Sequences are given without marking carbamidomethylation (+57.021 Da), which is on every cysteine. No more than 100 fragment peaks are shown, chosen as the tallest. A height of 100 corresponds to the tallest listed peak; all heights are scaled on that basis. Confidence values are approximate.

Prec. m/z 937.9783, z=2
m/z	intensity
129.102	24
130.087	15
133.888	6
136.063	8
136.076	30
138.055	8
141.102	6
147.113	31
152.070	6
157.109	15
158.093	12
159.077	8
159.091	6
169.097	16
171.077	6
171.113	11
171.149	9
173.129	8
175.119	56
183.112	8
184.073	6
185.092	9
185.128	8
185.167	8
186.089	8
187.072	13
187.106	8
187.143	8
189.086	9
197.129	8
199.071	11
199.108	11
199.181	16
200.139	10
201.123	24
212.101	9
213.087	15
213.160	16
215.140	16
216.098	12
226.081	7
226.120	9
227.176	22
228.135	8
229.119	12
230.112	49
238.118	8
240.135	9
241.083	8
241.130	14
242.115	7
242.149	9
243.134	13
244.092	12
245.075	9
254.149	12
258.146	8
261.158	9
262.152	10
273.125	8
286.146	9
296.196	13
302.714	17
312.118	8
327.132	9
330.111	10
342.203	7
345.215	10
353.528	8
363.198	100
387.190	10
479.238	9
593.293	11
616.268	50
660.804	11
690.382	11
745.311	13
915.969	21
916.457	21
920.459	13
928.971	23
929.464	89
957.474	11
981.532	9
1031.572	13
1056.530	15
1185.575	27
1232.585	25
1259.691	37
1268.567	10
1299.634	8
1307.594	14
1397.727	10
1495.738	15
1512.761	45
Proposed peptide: RETNDEVLVELVDTSR
Assignment confidence: 0.99
Not ruled out: none found
Chemical formula: C77H131N23O31 | Share of listed intensity explained: 40% | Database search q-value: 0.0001 | Species: Caenorhabditis elegans | Measured neutral mass: 1873.942 Da
Peak annotations:
* 157.109 = y_1-H2O
* 158.093 = y_1-NH3
* 175.119 = y_1
* 262.152 = y_2
* 286.146 = b_2
* 342.203 = internal EVL
* 363.198 = y_3
* 479.238 = b_8(2+)
* 593.293 = b_10(2+)
* 616.268 = b_5
* 690.382 = y_6
* 745.311 = b_6
* 928.971 = precursor-H2O(2+)
* 929.464 = precursor-NH3(2+)
* 957.474 = b_8
* 1031.572 = y_9
* 1056.530 = b_9
* 1185.575 = b_10
* 1259.691 = y_11
* 1397.727 = b_12
* 1495.738 = b_13-NH3
* 1512.761 = b_13

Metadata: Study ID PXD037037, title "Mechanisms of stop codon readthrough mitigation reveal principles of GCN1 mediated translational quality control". The study's record names Caenorhabditis elegans and Homo sapiens. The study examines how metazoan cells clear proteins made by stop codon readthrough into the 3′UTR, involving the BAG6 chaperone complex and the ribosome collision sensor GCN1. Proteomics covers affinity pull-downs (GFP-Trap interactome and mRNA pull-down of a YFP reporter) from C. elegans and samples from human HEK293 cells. The protease used was trypsin. The mass spectrometer used was Q Exactive HF, with HCD as the fragmentation method.